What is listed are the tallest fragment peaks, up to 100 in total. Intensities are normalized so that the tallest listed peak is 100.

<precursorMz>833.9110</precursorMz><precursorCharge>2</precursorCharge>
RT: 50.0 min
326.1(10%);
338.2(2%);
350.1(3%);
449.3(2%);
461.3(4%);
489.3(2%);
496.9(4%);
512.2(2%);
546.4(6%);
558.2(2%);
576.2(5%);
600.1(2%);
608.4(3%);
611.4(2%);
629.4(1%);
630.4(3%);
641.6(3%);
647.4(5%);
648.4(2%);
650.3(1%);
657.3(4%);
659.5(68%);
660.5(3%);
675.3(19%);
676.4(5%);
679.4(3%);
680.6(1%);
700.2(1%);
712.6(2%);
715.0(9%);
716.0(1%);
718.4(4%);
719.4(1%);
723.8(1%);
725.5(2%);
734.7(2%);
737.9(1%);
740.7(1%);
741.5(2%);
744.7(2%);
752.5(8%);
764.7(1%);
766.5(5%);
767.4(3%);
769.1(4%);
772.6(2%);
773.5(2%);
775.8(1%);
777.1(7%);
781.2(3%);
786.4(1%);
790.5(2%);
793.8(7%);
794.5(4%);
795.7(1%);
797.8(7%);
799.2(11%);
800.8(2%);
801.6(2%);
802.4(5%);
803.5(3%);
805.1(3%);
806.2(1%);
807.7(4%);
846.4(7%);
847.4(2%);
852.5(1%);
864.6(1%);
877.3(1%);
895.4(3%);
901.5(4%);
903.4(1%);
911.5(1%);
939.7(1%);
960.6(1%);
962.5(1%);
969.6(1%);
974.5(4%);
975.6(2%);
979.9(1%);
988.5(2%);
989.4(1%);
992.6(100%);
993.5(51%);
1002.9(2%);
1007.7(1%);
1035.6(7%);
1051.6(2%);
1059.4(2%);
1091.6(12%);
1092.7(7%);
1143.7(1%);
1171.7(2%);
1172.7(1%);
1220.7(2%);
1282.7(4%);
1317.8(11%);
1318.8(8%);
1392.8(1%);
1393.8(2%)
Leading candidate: YGEPEVPESAFWKK (confidence 99%)
Modifications: none | Chemical formula: C79H111N17O23 | Calculated mass: 1665.8039 Da | Error: +2.1 ppm | Share of listed intensity explained: 64% | Bonds covered: 9 of 13 | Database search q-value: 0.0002 | Measured neutral mass: 1665.807 Da | Order not fixed by the main ion series: Y1-E3, W12-K14
Fragment matches:
b(3)	350.1
y(3)	461.3
y(8)^2	496.9
y(9)^2	546.4
b(5)	576.2
y(4)	608.4
a(6)	647.4
b(6)-H2O	657.3
y(11)^2	659.5
b(6)	675.3
b(6) isotope	676.4
y(5)	679.4
y(5) isotope	680.6
y(12)-H2O^2	715.0
y(6)	766.5
y(6) isotope	767.4
y(7)	895.4
b(8)	901.5
y(8)-H2O	974.5
y(8)	992.6
y(8) isotope	993.5
b(10)	1059.4
y(9)	1091.6
y(9) isotope	1092.7
y(10)	1220.7
y(11)	1317.8
y(11) isotope	1318.8

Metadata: Species listed for the study: Mus musculus and Rattus norvegicus. enzyme=trypsin. The fragment scans are low resolution (about ±0.5 m/z).